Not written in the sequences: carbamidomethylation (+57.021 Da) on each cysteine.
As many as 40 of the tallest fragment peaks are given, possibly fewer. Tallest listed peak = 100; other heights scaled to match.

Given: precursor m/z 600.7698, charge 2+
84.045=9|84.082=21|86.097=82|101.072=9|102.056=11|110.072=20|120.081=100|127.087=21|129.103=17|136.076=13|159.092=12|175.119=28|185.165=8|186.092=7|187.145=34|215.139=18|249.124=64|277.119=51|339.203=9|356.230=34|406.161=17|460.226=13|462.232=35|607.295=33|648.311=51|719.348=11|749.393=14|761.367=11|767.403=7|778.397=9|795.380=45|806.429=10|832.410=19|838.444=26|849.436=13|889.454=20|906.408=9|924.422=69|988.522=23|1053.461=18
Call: FEEFWSAER (almost certain)
Modifications: none; Molecular formula: C56H73N13O17; Theoretical neutral mass: 1199.5247 Da; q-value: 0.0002; Neutral mass: 1199.525 Da
Peaks accounted for:
84.045	immonium E-H2O
102.056	immonium E
120.081	immonium F
159.092	immonium W
175.119	y1
249.124	a2
277.119	b2
406.161	b3
462.232	y4
648.311	y5
795.380	y6
906.408	y7-H2O
924.422	y7
1053.461	y8

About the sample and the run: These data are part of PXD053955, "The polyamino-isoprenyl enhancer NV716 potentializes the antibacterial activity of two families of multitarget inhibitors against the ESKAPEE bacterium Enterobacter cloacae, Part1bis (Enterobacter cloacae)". Species: Enterobacter cloacae. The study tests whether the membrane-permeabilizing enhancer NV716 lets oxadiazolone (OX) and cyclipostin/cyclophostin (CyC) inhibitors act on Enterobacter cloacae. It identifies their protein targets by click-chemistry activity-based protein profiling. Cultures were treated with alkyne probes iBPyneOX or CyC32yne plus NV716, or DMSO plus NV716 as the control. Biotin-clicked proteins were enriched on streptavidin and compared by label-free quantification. Conditions of this sample: strain: ATCC 23355; material: cell lysate; extract: streptavidin enrichment of click-labelled proteins. Digestion: trypsin. Note that the instrument was Q Exactive Plus. Charge deconvolution was applied to those fragments whose charge was readable.